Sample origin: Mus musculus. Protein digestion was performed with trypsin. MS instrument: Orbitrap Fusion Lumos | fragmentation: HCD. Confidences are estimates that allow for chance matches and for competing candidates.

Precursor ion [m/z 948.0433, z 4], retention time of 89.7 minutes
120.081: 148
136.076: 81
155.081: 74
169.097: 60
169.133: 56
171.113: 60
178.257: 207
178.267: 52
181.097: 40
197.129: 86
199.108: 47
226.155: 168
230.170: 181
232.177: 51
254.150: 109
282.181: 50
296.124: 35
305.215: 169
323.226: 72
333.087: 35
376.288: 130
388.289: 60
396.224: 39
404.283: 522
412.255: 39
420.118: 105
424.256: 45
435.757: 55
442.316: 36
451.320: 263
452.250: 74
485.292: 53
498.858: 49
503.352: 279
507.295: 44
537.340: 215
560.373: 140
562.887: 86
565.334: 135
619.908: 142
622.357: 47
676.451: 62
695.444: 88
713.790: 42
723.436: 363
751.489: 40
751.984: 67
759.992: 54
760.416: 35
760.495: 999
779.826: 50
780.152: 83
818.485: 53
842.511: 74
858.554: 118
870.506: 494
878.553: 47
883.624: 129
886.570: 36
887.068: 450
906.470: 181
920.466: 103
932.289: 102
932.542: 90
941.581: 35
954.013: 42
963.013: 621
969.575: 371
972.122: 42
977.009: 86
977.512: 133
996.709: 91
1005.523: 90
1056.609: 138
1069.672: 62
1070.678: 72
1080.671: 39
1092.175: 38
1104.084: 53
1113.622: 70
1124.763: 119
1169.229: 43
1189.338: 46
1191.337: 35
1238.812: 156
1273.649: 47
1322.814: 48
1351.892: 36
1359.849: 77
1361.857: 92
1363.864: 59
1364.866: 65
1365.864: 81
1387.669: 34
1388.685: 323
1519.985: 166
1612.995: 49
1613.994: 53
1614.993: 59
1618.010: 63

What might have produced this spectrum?
[TMTpro]-VVGYFVSGC[Carbamidomethyl]DPTIM[Oxidation]GIGPVPAINGALK[TMTpro]K[TMTpro] (very high, 99%)

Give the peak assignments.
mz,ion
120.081,imm(F)
136.076,imm(Y)
155.081,internal GP
169.097,internal PA
169.133,internal PV-CO
171.113,internal GI
181.097,internal PT-H2O
197.129,internal PV
199.108,internal PT
254.150,internal GPV
282.181,internal PAI
305.215,whole tag
333.087,internal GC[Carbamidomethyl]D
376.288,a1
396.224,internal PAIN
404.283,b1
420.118,internal SGC[Carbamidomethyl]D
442.316,y2++
451.320,y1
498.858,y3++
503.352,b2
560.373,b3
562.887,y5++
619.908,y6++
676.451,y7++
695.444,a4
723.436,b4
751.984,y9-NH3++
760.495,y9++
842.511,a5
858.554,y11++
870.506,b5
878.553,y12-NH3++
883.624,y2
887.068,y12++
941.581,a6
969.575,b6
972.122,y14++
996.709,y3
1056.609,b7
1113.622,b8
1124.763,y5
1238.812,y6
1273.649,b9
1351.892,y7
1388.685,b10
1519.985,y9

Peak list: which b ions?
b1, b2, b3, b4, b5, b6, b7, b8, b9 and b10.